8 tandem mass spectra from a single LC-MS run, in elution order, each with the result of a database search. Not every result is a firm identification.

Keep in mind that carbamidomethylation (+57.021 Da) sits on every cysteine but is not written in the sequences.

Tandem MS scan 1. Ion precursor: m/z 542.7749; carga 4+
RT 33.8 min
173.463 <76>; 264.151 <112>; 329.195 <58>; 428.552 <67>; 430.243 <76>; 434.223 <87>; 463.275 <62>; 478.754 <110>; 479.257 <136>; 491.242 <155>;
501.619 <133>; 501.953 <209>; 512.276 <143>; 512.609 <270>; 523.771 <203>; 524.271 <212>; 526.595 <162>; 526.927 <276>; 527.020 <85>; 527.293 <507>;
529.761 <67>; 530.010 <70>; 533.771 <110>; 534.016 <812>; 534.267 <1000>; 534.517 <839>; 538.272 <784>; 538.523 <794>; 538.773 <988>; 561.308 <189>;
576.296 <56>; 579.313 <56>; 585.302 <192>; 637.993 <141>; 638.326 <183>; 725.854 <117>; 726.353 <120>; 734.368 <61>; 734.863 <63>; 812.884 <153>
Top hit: QQGQVAGARGPHGGPS(+27.99)QPTGPR
Probability correct: 0.35
Explained peaks: 264.151 = y5++, 329.195 = y3+, 430.243 = y4+, 434.223 = y8++, 491.242 = y10++, 527.293 = y5+, 538.272 = prec-H2O++++, 538.523 = prec-NH3++++, 538.773 = prec-NH3++++ iso1, 576.296 = y18+++, 585.302 = b12-H2O++, 637.993 = y20+++, 638.326 = y6-NH3+, 812.884 = b17-NH3++

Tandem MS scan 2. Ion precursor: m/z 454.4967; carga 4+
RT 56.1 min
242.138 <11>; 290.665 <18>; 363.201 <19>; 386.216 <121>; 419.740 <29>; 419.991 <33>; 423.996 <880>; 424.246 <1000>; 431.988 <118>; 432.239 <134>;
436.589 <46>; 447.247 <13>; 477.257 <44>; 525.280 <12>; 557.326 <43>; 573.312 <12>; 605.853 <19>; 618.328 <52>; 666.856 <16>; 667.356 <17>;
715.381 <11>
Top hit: SPLSNPMLPGIGAPPGGPR
Probability correct: 0.60
Explained peaks: 242.138 = y5++, 290.665 = y6++, 386.216 = y4+

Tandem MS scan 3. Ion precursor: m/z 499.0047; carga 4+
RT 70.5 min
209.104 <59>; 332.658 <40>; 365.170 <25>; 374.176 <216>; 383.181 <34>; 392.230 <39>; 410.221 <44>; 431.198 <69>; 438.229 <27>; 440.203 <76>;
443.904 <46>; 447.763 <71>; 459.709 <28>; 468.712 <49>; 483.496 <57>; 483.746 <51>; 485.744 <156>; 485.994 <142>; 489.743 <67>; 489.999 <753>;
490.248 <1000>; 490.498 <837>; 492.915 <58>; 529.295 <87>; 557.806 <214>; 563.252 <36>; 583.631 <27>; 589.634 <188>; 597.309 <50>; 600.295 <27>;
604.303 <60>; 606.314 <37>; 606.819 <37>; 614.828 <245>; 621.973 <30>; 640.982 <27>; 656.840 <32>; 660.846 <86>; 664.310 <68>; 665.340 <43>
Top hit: AHPDAATTNGYTPLHISAR
Probability correct: 0.90
Explained peaks: 209.104 = b2+, 332.658 = b7++, 374.176 = b8-H2O++, 383.181 = b8++, 410.221 = y11+++, 431.198 = b9-H2O++, 440.203 = b9++, 443.904 = y12+++, 447.763 = y8++, 459.709 = b10-H2O++, 468.712 = b10++, 529.295 = y9++, 557.806 = y10++, 606.314 = y11-NH3++, 606.819 = y11-NH3++ iso1, 614.828 = y11++, 656.840 = y12-NH3++, 664.310 = b7+

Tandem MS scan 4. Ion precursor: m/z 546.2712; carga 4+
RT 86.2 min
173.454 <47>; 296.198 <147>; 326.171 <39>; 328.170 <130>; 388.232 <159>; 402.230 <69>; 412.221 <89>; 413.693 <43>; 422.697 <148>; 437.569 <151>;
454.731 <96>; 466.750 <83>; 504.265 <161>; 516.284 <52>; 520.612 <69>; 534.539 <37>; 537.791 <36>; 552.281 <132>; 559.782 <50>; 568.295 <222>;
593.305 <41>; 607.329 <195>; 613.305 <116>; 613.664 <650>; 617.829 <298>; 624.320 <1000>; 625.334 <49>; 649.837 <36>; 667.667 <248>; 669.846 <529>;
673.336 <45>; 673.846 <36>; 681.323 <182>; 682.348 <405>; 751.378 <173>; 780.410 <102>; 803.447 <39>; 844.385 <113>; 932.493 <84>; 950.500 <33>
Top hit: ALQSPEHHIDPIYEDRVY
Probability correct: 0.90
Explained peaks: 326.171 = int IDP, 413.693 = y6-H2O++, 422.697 = y6++, 552.281 = y4+, 613.305 = b11++, 667.667 = b17+++, 669.846 = b12++, 681.323 = y5+, 751.378 = b13++, 844.385 = y6+

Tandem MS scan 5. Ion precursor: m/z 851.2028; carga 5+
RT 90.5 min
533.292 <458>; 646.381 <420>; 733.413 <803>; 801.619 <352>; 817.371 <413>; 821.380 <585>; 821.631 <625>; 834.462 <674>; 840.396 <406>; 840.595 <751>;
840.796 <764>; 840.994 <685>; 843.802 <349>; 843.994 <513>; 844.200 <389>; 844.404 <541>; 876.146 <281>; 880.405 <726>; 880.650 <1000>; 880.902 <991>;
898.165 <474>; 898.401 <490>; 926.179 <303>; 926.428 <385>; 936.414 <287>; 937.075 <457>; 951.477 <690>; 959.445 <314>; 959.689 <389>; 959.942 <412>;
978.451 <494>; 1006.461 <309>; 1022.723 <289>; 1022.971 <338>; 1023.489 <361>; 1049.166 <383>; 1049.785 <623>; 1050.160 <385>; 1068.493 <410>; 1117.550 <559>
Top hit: KDVPLGPEDPKEEDGSFDYSDEDNKPLQGSQTSLDGTIK via the M+1 peak
Probability correct: 0.85
Explained peaks: 533.292 = y5+, 646.381 = y6+, 733.413 = y7+, 834.462 = y8+, 936.414 = b25+++, 951.477 = b9+, 978.451 = b18++, 1006.461 = b27+++, 1068.493 = y29+++

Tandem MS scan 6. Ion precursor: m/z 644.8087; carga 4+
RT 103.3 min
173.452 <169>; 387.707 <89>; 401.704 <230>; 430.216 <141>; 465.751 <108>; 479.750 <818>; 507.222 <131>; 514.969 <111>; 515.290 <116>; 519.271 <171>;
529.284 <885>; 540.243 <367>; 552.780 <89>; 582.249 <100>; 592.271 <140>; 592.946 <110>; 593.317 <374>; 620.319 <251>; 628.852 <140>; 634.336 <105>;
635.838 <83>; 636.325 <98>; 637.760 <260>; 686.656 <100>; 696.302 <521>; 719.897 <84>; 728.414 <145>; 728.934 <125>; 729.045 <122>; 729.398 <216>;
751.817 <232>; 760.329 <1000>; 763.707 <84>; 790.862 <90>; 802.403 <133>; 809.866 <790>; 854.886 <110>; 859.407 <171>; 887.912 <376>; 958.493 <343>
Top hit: ARQYPWGVVQVEN(+0.98)ENHCDFVK
Probability correct: 0.40
Alternatives: ARQYPWGVVQVENEN(+0.98)HCDFVK (prob. 0.40)
Explained peaks (top candidate): 401.704 = b6++, 430.216 = b7++, 479.750 = b8++, 507.222 = y12+++, 519.271 = b4+, 529.284 = b9++, 540.243 = y13+++, 582.249 = y9++, 592.271 = y15+++, 593.317 = b10++, 634.336 = b11-NH3++, 637.760 = y10-H2O++, 686.656 = y17+++, 696.302 = y11++, 751.817 = y12-NH3++, 760.329 = y12++, 802.403 = b6+, 809.866 = y13++, 859.407 = prec+++, 887.912 = y15++, 958.493 = b8+

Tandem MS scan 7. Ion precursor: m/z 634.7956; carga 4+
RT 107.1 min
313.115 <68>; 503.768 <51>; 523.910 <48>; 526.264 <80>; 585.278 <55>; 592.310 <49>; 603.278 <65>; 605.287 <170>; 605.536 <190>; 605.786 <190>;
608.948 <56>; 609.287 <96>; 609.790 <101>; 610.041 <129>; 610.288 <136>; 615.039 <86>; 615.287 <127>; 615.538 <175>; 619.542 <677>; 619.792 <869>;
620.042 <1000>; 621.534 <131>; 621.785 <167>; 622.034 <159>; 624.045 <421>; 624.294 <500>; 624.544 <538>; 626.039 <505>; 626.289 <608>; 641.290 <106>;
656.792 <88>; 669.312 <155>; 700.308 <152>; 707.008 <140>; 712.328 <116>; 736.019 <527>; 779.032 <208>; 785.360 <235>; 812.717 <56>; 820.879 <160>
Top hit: (+43.01)-GTESLDHLAGLSHYYHADTSYR
Probability correct: 0.45
Explained peaks: 313.115 = b3-H2O+, 523.910 = y13+++, 526.264 = y4+, 585.278 = y15+++, 608.948 = b16+++, 609.287 = b16+++ iso1, 609.790 = y21++++, 610.041 = y21++++ iso1, 610.288 = y21++++ iso2, 641.290 = y5+, 656.792 = y10++, 669.312 = y17+++, 700.308 = y11++, 707.008 = y18+++, 712.328 = y6+, 736.019 = y19+++, 779.032 = y20+++, 785.360 = y13++, 812.717 = y21+++, 820.879 = y14++

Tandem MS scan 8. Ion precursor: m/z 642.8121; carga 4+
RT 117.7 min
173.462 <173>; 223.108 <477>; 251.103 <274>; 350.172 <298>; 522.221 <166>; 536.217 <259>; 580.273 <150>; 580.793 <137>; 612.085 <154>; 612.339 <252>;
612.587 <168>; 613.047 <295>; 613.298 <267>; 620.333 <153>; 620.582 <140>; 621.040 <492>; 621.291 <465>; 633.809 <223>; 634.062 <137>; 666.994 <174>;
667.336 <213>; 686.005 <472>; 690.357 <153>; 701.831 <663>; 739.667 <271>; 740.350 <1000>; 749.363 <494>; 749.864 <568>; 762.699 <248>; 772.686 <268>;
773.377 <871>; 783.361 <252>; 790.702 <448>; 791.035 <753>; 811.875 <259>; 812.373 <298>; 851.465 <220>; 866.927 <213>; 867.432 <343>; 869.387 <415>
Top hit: VVT(+27.99)VFSVADGYSENNVFYGHHAK
Probability correct: 0.15
Alternatives: VVTVFS(+27.99)VADGYSENNVFYGHHAK (prob. 0.15); (+27.99)-VVTVFSVADGYSENNVFYGHHAK (prob. 0.05)
Explained peaks (top candidate): 701.831 = y12++, 783.361 = y13++, 790.702 = y21+++, 791.035 = y21+++ iso1, 811.875 = y14++, 812.373 = y14++ iso1, 869.387 = y15++

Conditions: Species: Mus musculus. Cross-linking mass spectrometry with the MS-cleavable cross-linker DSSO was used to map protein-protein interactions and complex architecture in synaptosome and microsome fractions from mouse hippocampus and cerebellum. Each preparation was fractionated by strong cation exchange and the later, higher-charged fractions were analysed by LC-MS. Synaptosomes/microsomes isolated by sucrose-gradient centrifugation, cross-linked with 1 mM DSSO, reduced, alkylated, Lys-C/trypsin digested, SCX fractionated; C18 reversed-phase LC on Orbitrap with CID-MS2-MS3-ETD-MS2 acquisition. Experimental condition: run type: fraction series; strain: C57BL/6; material: cerebellum; extract: synaptosome fraction; treatment: DSSO cross-linking; fraction: SCX fraction 19. The protease used was trypsin. The mass spectrometer used was LTQ Orbitrap Elite, with CID as the fragmentation method.